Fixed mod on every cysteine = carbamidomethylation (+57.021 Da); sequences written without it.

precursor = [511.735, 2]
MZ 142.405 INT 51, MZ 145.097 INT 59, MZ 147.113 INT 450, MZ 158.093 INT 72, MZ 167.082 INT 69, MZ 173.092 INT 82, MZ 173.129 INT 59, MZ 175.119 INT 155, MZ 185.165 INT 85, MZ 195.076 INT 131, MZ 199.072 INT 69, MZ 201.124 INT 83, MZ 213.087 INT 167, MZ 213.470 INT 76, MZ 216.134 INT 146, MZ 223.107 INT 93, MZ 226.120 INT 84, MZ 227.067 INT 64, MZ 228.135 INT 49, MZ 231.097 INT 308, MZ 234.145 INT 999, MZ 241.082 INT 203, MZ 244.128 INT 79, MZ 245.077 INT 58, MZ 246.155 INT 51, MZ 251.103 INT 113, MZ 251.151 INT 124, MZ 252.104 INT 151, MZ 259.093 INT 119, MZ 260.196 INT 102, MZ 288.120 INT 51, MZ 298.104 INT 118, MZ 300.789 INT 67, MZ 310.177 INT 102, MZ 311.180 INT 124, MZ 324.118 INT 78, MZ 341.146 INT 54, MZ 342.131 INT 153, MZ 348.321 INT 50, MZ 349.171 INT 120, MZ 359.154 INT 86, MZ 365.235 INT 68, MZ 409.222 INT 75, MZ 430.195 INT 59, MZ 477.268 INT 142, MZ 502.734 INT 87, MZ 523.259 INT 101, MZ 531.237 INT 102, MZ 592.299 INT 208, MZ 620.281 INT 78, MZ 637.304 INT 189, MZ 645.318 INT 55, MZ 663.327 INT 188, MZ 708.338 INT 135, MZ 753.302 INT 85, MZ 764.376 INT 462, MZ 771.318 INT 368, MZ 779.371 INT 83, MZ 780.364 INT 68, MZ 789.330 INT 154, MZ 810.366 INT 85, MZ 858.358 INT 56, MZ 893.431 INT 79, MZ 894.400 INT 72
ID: EETADKDSK - confident, 99%
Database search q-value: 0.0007
Protein's organism: Rattus norvegicus
Neutral mass: 1021.455 Da
Fragment annotation:
234.15  y2
764.38  y7
147.11  y1
771.32  b7-H2O
231.10  a2
592.30  y5
241.08  b2-H2O
663.33  y6
789.33  b7
342.13  b3-H2O
216.13  y2-H2O
477.27  y4
349.17  y3
259.09  b2
502.73  prec-H2O 2+
359.15  int DKD
173.09  int TA
893.43  y8
244.13  int DK
430.20  int ADKD
145.10  int TA-CO
858.36  b8-H2O
645.32  y6-H2O
288.12  int TAD

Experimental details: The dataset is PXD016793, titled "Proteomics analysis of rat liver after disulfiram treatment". This one is from Rattus norvegicus. Liver homogenized in sodium deoxycholate buffer, reduced/alkylated (TCEP, chloroacetamide), trypsin digested, SDB-RPS StageTip cleanup; nanoLC C18 120 min gradient, Q Exactive HF-X DDA top20 HCD positive mode; MaxQuant LFQ. Sample conditions: strain: Sprague-Dawley; material: liver; treatment: none (standard diet alone); dose: 0 mg/kg body weight; medium: standard diet; time: 12 weeks. Peptides were generated by digestion with trypsin. For these spectra the fragmentation method was HCD.